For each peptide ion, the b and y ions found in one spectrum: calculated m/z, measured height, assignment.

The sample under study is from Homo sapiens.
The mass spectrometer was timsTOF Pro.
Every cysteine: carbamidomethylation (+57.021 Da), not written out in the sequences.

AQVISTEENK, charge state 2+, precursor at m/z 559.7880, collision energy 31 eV
412.255  696 = b4
620.289  202 = y5
707.321  999 = y6
820.405  706 = y7
919.473  767 = y8

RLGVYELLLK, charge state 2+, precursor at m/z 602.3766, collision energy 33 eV
373.281  278 = y3
426.282  120 = b4
486.365  206 = y4
589.346  361 = b5
718.388  347 = b6
831.472  999 = b7
944.556  384 = b8
1057.641  261 = b9

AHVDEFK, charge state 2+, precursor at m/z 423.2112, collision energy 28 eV
209.103  687 = b2
294.181  382 = y2
308.172  273 = b3
423.199  503 = b4
423.224  554 = y3
538.251  667 = y4
552.241  749 = b5
637.319  999 = y5
774.378  351 = y6

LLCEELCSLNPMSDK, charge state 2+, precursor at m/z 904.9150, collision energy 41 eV
387.206  985 = b3
480.212  347 = y4
577.265  999 = y5
645.291  666 = b5
691.308  836 = y6
758.375  340 = b6
804.392  442 = y7
891.424  829 = y8
918.406  652 = b7
1005.438  748 = b8
1051.455  523 = y9
1164.539  245 = y10
1232.565  150 = b10
1422.624  374 = y12
1460.658  537 = b12
1547.690  170 = b13

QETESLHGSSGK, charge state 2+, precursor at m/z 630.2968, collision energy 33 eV
291.166  929 = y3
378.198  687 = y4
435.220  445 = y5
572.279  765 = y6
685.363  999 = y7
688.315  999 = b6
772.395  429 = y8
901.437  492 = y9
1002.485  523 = y10
1113.481  234 = b11

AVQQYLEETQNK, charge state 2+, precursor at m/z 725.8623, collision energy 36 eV
261.156  156 = y2
299.171  500 = b3
427.230  480 = b4
490.262  460 = y4
590.293  610 = b5
619.305  383 = y5
703.377  448 = b6
748.347  441 = y6
832.420  564 = b7
861.431  999 = y7
1024.495  551 = y8
1062.510  383 = b9
1152.553  448 = y9
1280.612  571 = y10